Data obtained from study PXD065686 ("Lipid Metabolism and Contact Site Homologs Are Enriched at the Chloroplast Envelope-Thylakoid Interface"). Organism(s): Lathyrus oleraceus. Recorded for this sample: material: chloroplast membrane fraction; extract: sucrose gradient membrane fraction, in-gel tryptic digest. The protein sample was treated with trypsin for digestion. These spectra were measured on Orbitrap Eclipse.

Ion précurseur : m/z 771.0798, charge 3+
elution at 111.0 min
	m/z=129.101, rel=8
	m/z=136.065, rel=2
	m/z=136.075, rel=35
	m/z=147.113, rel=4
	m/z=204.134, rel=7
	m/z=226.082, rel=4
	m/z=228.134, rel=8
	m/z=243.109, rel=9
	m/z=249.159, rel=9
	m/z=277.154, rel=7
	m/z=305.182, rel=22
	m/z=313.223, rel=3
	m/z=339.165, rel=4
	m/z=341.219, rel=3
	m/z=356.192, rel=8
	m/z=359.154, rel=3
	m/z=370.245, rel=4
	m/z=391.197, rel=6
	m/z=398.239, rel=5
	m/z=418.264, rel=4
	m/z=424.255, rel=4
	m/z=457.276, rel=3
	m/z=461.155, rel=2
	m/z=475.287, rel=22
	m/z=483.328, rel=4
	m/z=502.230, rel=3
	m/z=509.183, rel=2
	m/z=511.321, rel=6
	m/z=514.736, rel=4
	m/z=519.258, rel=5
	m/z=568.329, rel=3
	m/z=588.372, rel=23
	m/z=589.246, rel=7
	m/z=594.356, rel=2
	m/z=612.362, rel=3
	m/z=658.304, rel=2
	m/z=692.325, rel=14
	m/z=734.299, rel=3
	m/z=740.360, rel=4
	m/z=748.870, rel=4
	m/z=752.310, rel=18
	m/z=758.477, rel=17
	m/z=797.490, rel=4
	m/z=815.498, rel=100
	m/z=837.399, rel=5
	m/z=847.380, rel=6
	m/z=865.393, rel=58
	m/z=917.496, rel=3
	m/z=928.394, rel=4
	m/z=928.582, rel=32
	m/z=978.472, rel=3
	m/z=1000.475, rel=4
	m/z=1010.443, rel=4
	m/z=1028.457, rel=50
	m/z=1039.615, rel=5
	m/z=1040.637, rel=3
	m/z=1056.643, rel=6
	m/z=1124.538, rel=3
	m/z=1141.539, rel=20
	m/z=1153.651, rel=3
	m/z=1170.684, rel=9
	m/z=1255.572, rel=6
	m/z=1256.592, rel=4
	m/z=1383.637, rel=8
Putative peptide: KDDTEYIYLNQLGGILGLTGK [secure]
Modifications: none
Calculated monoisotopic mass: 2310.2107 Da
Mass error: +3.0 ppm
Intensity explained: 87%
Cleavages seen: 16 of 20
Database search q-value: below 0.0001
Precursor neutral mass: 2310.218 Da
Order not fixed by the main ion series: K1-D3, T4-E5, G14-I15
Matched peaks: 815.498 = y9 | 865.393 = b7 | 1028.457 = b8 | 136.075 = Y immonium | 928.582 = y10 | 588.372 = y6 | 475.287 = y5 | 305.182 = y3 | 1141.539 = b9 | 752.310 = b6 | 758.477 = y8 | 692.325 = b11^2 | 243.109 = int(NQ) | 249.159 = int(YI-28) | 1170.684 = y12 | 228.134 = int(LN) | 1383.637 = b11 | 356.192 = int(LNQ) | 129.101 = y1-18 | 204.134 = y2 | 589.246 = b5 | 277.154 = int(YI) | 847.380 = b7-18 | 1056.643 = y11 | 391.197 = int(YLN) | 837.399 = a7 | 1039.615 = y11-17 | 519.258 = int(YLNQ) | 514.736 = b8^2 | 797.490 = y9-18 | 1010.443 = b8-18 | 147.113 = y1 | 418.264 = y4 | 740.360 = b12-17^2 | 748.870 = b12^2 | 359.154 = b3 | 734.299 = b6-18 | 457.276 = y5-18 | 1153.651 = y12-17 | 341.219 = int(LGGI)